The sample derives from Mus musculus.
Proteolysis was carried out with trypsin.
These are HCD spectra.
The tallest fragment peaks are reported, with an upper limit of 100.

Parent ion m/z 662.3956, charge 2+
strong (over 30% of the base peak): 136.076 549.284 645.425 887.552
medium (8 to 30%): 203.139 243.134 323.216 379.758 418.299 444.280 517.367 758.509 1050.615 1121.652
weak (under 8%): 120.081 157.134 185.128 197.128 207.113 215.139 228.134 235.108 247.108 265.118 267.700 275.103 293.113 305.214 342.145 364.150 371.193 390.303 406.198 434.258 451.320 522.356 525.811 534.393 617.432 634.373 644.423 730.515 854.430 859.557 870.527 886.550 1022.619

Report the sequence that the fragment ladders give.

Given a precursor m/z of 662.3956 and a charge of 2+, the neutral mass equals 1322.777 Da.

b series, read from the N-terminus, starting from a proton (1.007):
b1 418.299: +417.292 = L/I with the terminal +304.21
b2 517.367: +99.068 = V
b3 645.425: +128.058 = Q
b4 758.509: +113.084 = L/I
b5 887.552: +129.043 = E
b6 1050.615: +163.063 = Y
b7 1121.652: +71.037 = A
Beyond the last b ion, up to the whole peptide (MH+, less water): 184.12 = maybe A + L/I; order not shown

That gives (tmtpro)-LVQLEYA[gap 184.12]; these steps do not settle the rest. L = Leu or Ile.

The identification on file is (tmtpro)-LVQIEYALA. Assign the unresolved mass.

The gap of 184.12 is LA, calculated 184.121.
Total: 1322.777 Da calculated, 1322.777 Da from the precursor.

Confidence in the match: 99%
Fragment annotation: 887.552 -> b5 | 645.425 -> b3 | 136.076 -> Imm-Y | 758.509 -> b4 | 517.367 -> b2 | 1121.652 -> b7 | 1050.615 -> b6 | 243.134 -> internal IE | 418.299 -> b1 | 203.139 -> y2 | 235.108 -> internal YA | 207.113 -> internal YA-CO | 185.128 -> y2-H2O | 293.113 -> internal EY | 859.557 -> a5 | 215.139 -> internal IE-CO | 265.118 -> internal EY-CO | 371.193 -> internal QIE | 1022.619 -> a6 | 406.198 -> internal IEY | 305.214 -> cleaved tag | 730.515 -> a4 | 390.303 -> a1 | 364.150 -> internal EYA | 617.432 -> a3 | 870.527 -> b5-NH3 | 275.103 -> internal EY-H2O | 228.134 -> internal VQ